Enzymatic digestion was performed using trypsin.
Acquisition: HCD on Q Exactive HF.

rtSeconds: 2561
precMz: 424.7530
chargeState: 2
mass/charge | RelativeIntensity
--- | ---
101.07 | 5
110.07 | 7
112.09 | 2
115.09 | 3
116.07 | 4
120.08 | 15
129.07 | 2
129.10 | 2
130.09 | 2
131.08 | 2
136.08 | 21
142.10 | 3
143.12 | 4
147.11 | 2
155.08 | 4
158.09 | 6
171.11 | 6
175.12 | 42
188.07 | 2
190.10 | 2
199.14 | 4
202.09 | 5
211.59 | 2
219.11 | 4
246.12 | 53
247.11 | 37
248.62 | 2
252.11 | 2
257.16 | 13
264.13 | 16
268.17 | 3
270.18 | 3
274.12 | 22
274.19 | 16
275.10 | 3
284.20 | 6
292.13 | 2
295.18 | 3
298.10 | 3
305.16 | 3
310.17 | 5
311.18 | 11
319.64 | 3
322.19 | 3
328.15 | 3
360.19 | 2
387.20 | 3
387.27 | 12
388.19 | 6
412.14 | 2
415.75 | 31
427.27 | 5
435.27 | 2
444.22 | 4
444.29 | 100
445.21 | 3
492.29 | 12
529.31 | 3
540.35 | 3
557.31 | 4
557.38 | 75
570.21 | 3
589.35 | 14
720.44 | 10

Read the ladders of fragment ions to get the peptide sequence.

For precursor m/z 424.7530 and charge 2+: neutral mass 847.491 Da.

y fragments, read from the C-terminus, starting with one water and one proton (19.018):
y1 175.12: +156.10 = R
y2 274.19: +99.07 = V
y3 387.27: +113.08 = L/I
y4 444.29: +57.02 = G
y5 557.38: +113.09 = L/I
y6 720.44: +163.06 = Y
MH+ exceeds the last y ion by 128.06, corresponding to Q

The spectrum matches QYLGLVR, whose calculated mass is 847.492 Da. Telling L from I takes more than these masses.

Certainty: 99%
Peak labels:
- 101.07: a1
- 112.09: imm R-17
- 136.08: imm Y
- 143.12: int LG-28
- 158.09: y1-17
- 171.11: int LG
- 175.12: y1
- 257.16: y2-17
- 264.13: a2
- 270.18: int GLV
- 274.12: b2-18
- 274.19: y2
- 275.10: b2-17
- 284.20: int LGL
- 292.13: b2
- 387.20: b3-18
- 387.27: y3
- 388.19: b3-17
- 415.75: prec-18(2+)
- 427.27: y4-17
- 444.22: b4-18
- 444.29: y4
- 445.21: b4-17
- 540.35: y5-17
- 557.31: b5-18
- 557.38: y5
- 720.44: y6